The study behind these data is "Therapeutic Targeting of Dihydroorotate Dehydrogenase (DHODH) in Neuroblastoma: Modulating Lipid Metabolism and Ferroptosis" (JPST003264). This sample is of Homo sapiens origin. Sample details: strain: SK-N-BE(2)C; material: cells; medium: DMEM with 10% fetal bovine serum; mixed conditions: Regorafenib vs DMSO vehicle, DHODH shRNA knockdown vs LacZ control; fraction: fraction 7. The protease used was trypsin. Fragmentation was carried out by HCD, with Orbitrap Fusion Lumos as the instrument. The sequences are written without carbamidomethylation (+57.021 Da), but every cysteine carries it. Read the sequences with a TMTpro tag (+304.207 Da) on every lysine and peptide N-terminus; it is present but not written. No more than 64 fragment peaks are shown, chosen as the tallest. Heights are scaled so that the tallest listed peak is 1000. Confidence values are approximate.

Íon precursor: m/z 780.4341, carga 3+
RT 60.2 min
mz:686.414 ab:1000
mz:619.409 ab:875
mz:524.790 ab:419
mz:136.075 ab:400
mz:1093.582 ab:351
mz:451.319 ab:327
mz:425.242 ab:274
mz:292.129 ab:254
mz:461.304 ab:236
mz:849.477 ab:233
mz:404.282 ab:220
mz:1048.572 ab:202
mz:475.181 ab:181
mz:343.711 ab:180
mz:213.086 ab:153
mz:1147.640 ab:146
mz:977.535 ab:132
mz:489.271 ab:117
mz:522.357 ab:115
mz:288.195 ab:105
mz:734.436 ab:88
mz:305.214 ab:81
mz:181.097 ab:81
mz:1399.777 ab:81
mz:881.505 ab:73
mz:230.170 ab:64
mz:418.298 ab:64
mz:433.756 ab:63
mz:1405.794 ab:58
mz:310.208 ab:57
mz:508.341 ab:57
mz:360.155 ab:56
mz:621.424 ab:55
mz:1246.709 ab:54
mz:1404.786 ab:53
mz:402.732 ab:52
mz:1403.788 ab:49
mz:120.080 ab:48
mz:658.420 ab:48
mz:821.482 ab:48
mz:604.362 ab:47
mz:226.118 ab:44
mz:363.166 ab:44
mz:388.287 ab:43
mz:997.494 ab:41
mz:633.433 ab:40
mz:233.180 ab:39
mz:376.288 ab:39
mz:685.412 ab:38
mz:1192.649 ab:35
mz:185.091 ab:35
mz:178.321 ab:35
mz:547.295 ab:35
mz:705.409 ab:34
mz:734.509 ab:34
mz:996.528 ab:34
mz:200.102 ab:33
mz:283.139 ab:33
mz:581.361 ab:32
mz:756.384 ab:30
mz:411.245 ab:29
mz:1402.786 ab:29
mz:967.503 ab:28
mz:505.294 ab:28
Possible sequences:
1) VGPQYQAVVPDFDPAK (prob. 99%)
Mods: only the fixed ones
Mass error: -0.6 ppm
From protein: REST corepressor 1 (RCOR1, Q9UKL0)
Position in protein: 107-122
Organism: Homo sapiens
Precursor neutral mass: 2338.280 Da
What each peak is:
120.080	immonium F
136.075	immonium Y
185.091	int PD-CO
200.102	int QA
213.086	int PD
226.118	int PQ
283.139	int GPQ
292.129	int QY
305.214	intact tag
310.208	y3 2+
360.155	int PDF
363.166	int YQA
376.288	a1
404.282	b1
451.319	y1
461.304	b2
475.181	int PDFD
522.357	y2
547.295	y7 2+
619.409	y3
658.420	a4
686.414	b4
734.436	y4
821.482	a5
849.477	b5
881.505	y5
977.535	b6
996.528	y6
1048.572	b7
1093.582	y7
1147.640	b8
1192.649	y8
1246.709	b9
Looks chimeric with: EAVTFDQANPTQILGK, charge 3, m/z 780.77; its peaks: b2 505.294, y2 508.341, b3 604.362, y3 621.424, b4 705.409, y4 734.509, b6 967.503